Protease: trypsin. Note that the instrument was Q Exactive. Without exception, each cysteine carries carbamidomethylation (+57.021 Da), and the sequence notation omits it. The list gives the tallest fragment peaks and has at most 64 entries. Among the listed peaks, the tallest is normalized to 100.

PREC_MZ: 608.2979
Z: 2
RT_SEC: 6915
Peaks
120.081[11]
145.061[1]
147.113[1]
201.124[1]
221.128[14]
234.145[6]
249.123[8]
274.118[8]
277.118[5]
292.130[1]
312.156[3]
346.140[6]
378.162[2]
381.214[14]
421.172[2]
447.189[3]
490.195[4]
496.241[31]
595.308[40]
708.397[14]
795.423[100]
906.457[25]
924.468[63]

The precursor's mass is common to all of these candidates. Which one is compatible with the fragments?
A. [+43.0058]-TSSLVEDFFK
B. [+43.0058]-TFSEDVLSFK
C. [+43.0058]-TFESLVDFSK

C
b and y ions that find a matching peak: 2 for A, 6 for B and 11 for C.

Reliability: 85%
Assigned peaks: y7 795.423 | y8 924.468 | y5 595.308 | y4 496.241 | y8-18 906.457 | y6 708.397 | y3 381.214 | imm. F 120.081 | b2-18 274.118 | int(FE-28) 249.123 | y2 234.145 | int(FE) 277.118 | b4-18 490.195 | b3 421.172 | b1 145.061 | b2 292.130 | int(SL) 201.124 | y1 147.113